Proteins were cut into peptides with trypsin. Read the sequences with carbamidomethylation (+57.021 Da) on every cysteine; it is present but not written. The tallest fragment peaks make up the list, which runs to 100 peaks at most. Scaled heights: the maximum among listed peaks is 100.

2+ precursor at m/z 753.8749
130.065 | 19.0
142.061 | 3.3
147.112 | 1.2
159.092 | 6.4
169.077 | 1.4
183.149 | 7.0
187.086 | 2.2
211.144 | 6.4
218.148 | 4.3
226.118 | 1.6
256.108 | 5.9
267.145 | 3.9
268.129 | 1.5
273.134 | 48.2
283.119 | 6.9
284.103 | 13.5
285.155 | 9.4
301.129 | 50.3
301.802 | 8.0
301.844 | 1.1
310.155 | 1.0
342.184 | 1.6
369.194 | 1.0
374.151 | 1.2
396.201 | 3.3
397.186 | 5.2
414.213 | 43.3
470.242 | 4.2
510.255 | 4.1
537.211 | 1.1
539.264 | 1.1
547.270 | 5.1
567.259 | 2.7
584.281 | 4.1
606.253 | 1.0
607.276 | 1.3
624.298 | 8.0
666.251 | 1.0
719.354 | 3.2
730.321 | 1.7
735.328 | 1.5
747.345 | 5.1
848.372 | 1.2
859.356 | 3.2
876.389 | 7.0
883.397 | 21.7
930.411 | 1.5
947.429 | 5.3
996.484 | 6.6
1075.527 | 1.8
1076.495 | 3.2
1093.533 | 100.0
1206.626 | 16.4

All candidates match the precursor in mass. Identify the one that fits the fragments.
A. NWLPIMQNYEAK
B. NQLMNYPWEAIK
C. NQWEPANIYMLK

A. Matched b and y ions stand at 11 for A, 1 for B and 1 for C.

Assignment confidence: very high, 99%
Peak labels:
  147.112 y1
  218.148 y2
  510.255 y4
  624.298 y5
  883.397 y7
  996.484 y8
  1093.533 y9
  547.270 y9^2
  1206.626 y10
  301.129 b2
  414.213 b3
  607.276 y5-17
  735.328 y6-17
  1075.527 y9-18
  283.119 b2-18
  284.103 b2-17
  396.201 b3-18
  397.186 b3-17
  273.134 a2
  183.149 internal LP-28
  211.144 internal LP
  342.184 internal PIM
  374.151 internal MQN
  470.242 internal PIMQ
  537.211 internal MQNY
  584.281 internal PIMQN
  747.345 internal PIMQNY
  159.092 imm(W)